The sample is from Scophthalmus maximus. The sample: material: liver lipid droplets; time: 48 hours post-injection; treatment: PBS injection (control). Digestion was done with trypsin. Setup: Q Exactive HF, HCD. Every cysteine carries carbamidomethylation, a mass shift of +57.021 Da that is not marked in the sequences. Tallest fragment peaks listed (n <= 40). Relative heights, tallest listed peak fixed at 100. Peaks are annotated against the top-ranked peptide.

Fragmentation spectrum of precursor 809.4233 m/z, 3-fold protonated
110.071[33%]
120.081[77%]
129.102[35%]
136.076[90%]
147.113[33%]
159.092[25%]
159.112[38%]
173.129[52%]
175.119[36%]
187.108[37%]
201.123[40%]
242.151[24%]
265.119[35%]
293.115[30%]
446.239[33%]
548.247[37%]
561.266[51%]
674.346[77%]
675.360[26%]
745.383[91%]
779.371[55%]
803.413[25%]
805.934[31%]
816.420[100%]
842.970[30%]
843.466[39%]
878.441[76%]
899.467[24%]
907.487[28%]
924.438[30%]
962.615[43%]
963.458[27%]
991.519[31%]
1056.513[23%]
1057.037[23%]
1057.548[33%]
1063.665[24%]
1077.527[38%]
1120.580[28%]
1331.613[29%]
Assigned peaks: 175.12 is y1 +R, 446.24 is y4 +AAE, 561.27 is y5 +D, 674.35 is y6 +L, 745.38 is y7 +A, 816.42 is y8 +A, 963.46 is y9 +M[Oxidation], 1120.58 is y21(2+), 187.11 is b2 +SV, 962.62 is b9, 1063.67 is b10 +T, 805.93 is b15(2+), 159.11 is a2, 803.41 is prec-H2O(3+), 173.13 is int. IS-CO, 201.12 is int. IS, 110.07 is imm(H)
Top candidate: SVISLIHLVTASQNM[Oxidation]AALDAAER
Chance of being right: 90%
Other possibilities: none found
Molecular formula: C103H176N30O35S; Precursor mass error: -6.4 ppm; Bonds covered: 10 of 22; Precursor neutral mass: 2425.248 Da